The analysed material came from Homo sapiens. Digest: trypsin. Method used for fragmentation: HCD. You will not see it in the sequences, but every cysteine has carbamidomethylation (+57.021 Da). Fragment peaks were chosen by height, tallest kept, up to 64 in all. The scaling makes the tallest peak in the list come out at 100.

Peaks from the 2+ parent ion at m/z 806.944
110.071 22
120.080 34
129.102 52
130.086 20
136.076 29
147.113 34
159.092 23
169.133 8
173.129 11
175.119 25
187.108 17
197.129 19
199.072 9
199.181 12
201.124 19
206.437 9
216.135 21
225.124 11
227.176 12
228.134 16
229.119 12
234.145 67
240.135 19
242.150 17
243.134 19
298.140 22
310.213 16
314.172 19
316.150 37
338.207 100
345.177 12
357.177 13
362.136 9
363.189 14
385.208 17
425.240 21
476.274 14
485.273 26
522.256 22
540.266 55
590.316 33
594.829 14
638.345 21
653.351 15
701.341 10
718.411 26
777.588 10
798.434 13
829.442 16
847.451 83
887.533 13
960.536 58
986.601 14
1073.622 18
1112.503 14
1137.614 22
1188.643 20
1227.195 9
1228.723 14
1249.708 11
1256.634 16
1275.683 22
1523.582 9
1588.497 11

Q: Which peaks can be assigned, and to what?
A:
* 129.10 = y1-H2O
* 130.09 = y1-NH3
* 147.11 = y1
* 173.13 = int(LS-CO)
* 197.13 = a2
* 199.18 = int(LL-CO)
* 201.12 = int(LS)
* 216.14 = y2-H2O
* 225.12 = b2
* 227.18 = int(LL)
* 228.13 = int(NL)
* 229.12 = int(DL)
* 234.15 = y2
* 243.13 = int(IE)
* 298.14 = int(LSD-H2O)
* 310.21 = a3
* 316.15 = int(LSD)
* 338.21 = b3
* 345.18 = y3-H2O
* 357.18 = int(NLE)
* 363.19 = y3
* 425.24 = b4
* 476.27 = y4
* 485.27 = int(IEKN)
* 522.26 = b5-H2O
* 540.27 = b5
* 590.32 = y5
* 594.83 = y10^2+
* 638.35 = y11^2+
* 653.35 = b6
* 718.41 = y6
* 798.43 = parent-NH3^2+
* 829.44 = y7-H2O
* 847.45 = y7
* 960.54 = y8
* 1073.62 = y9
* 1137.61 = b10
* 1188.64 = y10
* 1275.68 = y11

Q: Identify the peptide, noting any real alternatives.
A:
  (pyro)-QLLSDLIEKNLESK, 99%

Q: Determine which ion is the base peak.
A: m/z 338.207 is labelled b3, which refers to the first 3 residues (QLL), charge 1+.

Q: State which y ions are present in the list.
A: y1, y2, y3, y4, y5, y6, y7, y8, y9, y10 and y11.